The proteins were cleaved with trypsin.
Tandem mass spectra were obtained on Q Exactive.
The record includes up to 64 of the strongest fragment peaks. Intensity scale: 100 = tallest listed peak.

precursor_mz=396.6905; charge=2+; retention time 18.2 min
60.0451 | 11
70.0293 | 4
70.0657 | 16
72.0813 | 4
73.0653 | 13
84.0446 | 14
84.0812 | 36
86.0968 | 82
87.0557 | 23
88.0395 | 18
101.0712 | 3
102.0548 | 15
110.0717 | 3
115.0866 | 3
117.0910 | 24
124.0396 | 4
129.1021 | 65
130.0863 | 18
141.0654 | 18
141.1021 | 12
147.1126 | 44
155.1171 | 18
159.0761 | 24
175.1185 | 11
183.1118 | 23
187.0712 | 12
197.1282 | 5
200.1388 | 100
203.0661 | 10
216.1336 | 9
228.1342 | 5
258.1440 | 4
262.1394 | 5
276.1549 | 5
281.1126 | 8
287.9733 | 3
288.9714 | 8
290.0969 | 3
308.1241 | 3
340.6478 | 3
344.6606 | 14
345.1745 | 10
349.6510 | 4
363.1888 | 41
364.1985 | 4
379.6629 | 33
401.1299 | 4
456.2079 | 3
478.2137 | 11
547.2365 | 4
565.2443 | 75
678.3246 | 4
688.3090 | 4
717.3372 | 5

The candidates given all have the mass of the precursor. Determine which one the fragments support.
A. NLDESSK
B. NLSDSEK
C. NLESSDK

B, sequence NLSDSEK.

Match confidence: 99%
Annotated peaks:
  147.1126 y1
  276.1549 y2
  363.1888 y3
  478.2137 y4
  565.2443 y5
  678.3246 y6
  228.1342 b2
  129.1021 y1-H2O
  130.0863 y1-NH3
  258.1440 y2-H2O
  345.1745 y3-H2O
  547.2365 y5-H2O
  87.0557 a1
  200.1388 a2
  203.0661 int(SD)
  290.0969 int(SDS)
  60.0451 imm S
  84.0446 imm E-H2O
  84.0812 imm K-NH3
  86.0968 imm L/I
  88.0395 imm D
  102.0548 imm E